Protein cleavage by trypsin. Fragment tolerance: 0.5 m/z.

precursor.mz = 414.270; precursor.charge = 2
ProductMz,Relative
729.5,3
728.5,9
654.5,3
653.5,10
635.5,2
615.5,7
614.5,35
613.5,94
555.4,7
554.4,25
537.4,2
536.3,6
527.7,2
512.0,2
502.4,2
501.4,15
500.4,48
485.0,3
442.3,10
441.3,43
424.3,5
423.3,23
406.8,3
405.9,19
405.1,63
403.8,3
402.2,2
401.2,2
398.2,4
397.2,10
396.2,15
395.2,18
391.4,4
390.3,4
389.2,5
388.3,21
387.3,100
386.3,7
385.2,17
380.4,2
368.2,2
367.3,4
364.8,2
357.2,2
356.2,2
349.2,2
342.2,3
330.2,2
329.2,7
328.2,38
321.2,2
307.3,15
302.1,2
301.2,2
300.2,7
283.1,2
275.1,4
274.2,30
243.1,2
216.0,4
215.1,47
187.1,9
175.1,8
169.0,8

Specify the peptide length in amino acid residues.
7 residues.

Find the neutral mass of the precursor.
826.525 Da, where the mass equals 2 times (m/z − 1.00728).

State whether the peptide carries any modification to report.
No modification to report.

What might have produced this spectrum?
VDLLIVR 99%

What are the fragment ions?
mz,ion
175.1,y1 +R
274.2,y2 +V
387.3,y3 +I
500.4,y4 +L
613.5,y5 +L
307.3,y5++
728.5,y6 +D
364.8,y6++
215.1,b2 +VD
328.2,b3 +L
441.3,b4 +L
554.4,b5 +I
653.5,b6 +V
423.3,b4-H2O
536.3,b5-H2O
187.1,a2
300.2,a3
405.1,parent-H2O++
388.3,y3 M+1
424.3,b4-H2O M+1
442.3,b4 M+1
501.4,y4 M+1
537.4,b5-H2O M+1
555.4,b5 M+1
614.5,y5 M+1
654.5,b6 M+1
729.5,y6 M+1

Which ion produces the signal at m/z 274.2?
m/z 274.2 represents y2, namely the last 2 residues (VR), charge 1+.

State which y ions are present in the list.
y1, y2, y3, y4, y5 and y6.